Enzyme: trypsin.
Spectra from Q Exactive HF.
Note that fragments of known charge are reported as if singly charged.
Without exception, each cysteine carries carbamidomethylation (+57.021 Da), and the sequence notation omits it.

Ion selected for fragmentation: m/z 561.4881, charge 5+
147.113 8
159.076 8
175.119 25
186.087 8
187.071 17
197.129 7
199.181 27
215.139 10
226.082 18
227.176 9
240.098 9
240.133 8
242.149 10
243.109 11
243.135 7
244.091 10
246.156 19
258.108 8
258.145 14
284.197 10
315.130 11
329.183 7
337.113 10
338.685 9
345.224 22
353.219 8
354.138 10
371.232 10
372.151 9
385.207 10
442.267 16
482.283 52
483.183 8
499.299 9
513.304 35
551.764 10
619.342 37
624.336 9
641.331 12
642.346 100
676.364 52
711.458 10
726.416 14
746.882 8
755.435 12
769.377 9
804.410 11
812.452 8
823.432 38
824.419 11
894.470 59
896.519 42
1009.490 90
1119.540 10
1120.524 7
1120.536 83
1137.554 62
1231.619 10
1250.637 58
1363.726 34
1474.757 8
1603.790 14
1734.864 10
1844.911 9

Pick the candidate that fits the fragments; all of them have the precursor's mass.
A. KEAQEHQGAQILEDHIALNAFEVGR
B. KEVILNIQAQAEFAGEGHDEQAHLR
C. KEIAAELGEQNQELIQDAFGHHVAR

Final answer: C, KEIAAELGEQNQELIQDAFGHHVAR. Matched b and y ions per candidate: 3 for A, 2 for B and 22 for C.

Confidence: 0.99
Peak identities: 159.076 is internal GE-CO, 175.119 is y1, 187.071 is internal GE, 199.181 is internal LI-CO, 215.139 is internal EI-CO, 227.176 is internal LI, 240.098 is internal EQ-H2O, 240.133 is b2-H2O, 242.149 is internal IQ, 243.109 is internal QN, 243.135 is internal EI, 244.091 is internal QD, 246.156 is y2, 258.108 is internal EQ, 258.145 is b2, 315.130 is internal GEQ, 338.685 is y6++, 345.224 is y3, 353.219 is b3-H2O, 354.138 is internal EQN-H2O, 371.232 is b3, 372.151 is internal EQN, 385.207 is internal EIAA, 442.267 is b4, 482.283 is y4, 513.304 is b5, 619.342 is y5, 624.336 is b6-H2O, 642.346 is b6, 676.364 is y6, 746.882 is y13++, 755.435 is b7, 812.452 is b8, 823.432 is y7, 894.470 is y8, 1009.490 is y9, 1119.540 is y10-H2O, 1120.524 is y10-NH3, 1137.554 is y10, 1250.637 is y11, 1363.726 is y12, 1474.757 is y13-H2O, 1603.790 is y14-NH3, 1734.864 is y15, 1844.911 is y16-H2O